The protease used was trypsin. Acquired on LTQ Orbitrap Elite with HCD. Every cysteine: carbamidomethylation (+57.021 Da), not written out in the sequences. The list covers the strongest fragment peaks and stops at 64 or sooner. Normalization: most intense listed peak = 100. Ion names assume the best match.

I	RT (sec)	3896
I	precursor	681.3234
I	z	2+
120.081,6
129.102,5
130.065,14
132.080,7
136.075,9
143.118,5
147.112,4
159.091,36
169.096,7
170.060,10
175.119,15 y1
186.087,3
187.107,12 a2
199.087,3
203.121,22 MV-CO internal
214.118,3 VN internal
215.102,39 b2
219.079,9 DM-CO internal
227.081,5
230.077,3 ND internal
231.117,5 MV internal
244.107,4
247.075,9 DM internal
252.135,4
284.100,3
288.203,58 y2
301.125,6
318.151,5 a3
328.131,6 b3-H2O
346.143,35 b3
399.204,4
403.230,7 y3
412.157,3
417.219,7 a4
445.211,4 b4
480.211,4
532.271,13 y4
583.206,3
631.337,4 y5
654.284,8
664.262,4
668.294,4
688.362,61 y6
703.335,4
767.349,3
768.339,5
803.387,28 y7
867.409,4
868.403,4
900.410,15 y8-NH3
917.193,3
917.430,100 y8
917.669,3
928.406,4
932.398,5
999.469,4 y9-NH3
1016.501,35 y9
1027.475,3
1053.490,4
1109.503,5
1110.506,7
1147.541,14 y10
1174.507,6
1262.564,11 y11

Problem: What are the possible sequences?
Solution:
1) VDMVNDGVEDLR [secure]

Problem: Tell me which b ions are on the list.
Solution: b2, b3 and b4.